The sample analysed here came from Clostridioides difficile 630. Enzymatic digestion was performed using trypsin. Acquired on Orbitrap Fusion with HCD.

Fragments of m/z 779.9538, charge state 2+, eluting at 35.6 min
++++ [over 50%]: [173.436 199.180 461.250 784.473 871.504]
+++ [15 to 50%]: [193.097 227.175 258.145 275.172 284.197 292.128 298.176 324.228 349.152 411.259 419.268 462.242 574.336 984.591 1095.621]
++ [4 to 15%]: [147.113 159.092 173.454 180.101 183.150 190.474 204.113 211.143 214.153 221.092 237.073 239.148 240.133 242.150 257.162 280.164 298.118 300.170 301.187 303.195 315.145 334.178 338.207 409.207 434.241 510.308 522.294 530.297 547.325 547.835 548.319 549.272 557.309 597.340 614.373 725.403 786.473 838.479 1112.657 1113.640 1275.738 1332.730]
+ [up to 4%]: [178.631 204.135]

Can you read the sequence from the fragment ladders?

Precursor record: m/z 779.9538 | charge 2+ | neutral mass 1557.893 Da.

Stepping through the y ions from the C-terminus, beginning from water plus a proton (19.018):
y1 147.113: +128.095 = K
y2 275.172: +128.059 = Q
y3 461.250: +186.078 = W
y4 574.336: +113.086 = L/I
y6 784.473: +210.137 = a gap consistent with L/I + P
y7 871.504: +87.031 = S
y8 984.591: +113.087 = L/I
y9 1112.657: +128.066 = Q
y11 1332.730: +220.073 = a gap consistent with G + Y
What is left from the last y ion to MH+: 226.17 = tentatively L/I + L/I

From the N-terminus, the b series, with one proton (1.007) as its origin:
b2 227.175: +226.168 = tentatively L/I + L/I
b3 284.197: +57.022 = G

From b 284.197, y 1112.657 and the neutral mass: 163.05 = Y

That gives <gap 226.168>GYQLS<gap 210.137>LWQK; these steps do not settle the rest. L = Leu or Ile.

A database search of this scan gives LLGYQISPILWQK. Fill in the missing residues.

226.168: LL, 226.168 by calculation
210.137: PI, 210.137 by calculation
The whole peptide comes to 1557.892 Da, against 1557.893 measured.

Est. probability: 0.99
Fragment matches:
147.113: y1+ +K
275.172: y2+ +Q
461.250: y3+ +W
574.336: y4+ +L
784.473: y6+ +PI
871.504: y7+ +S
984.591: y8+ +I
1112.657: y9+ +Q
1332.730: y11+ +GY
227.175: b2+ +LL
284.197: b3+ +G
257.162: y2-H2O+
258.145: y2-NH3+
1095.621: y9-NH3+
548.319: y9-NH3++
557.309: b5-H2O+
199.180: a2+
183.150: int PI-CO
193.097: int GY-CO
211.143: int PI
221.092: int GY
242.150: int QI
280.164: int ISP-H2O
292.128: int YQ
298.176: int ISP
300.170: int LW
315.145: int WQ
324.228: int PIL
334.178: int LGY
349.152: int GYQ
411.259: int ISPI
510.308: int PILW
159.092: imm. W